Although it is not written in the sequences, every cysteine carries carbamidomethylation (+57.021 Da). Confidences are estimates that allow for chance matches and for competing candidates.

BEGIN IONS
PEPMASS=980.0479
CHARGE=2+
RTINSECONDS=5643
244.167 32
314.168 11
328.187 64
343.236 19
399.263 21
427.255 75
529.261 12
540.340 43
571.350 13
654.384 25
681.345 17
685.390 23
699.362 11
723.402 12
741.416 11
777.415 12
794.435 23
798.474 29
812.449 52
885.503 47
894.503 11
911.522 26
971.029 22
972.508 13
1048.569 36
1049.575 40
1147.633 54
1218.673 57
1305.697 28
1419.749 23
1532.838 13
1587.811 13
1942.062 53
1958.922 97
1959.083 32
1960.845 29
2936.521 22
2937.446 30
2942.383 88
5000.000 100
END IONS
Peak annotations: y2 at 244.167, b3 at 328.187, y3 at 343.236, a4 at 399.263, b4 at 427.255, b5 at 540.340, y5 at 571.350, b6 at 654.384, y6 at 685.390, b7-H2O at 723.402, b7 at 741.416, b8-H2O at 794.435, y7 at 798.474, b8 at 812.449, y8 at 885.503, b9-NH3 at 894.503, b9 at 911.522, y9 at 1048.569, y9 13C at 1049.575, y10 at 1147.633, y11 at 1218.673, y12 at 1305.697, y13 at 1419.749, y14 at 1532.838, p at 1959.083
Candidate: IVDVLNSAVYSLNDLVPK
Confidence: 0.99
Formula: C89H147N21O28
Mass error: +4.5 ppm
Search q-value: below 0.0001
Precursor neutral mass: 1958.081 Da

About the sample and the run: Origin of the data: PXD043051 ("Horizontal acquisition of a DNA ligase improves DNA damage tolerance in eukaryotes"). The material is from Adineta vaga. Proteolysis: trypsin. Note that the instrument was timsTOF Pro.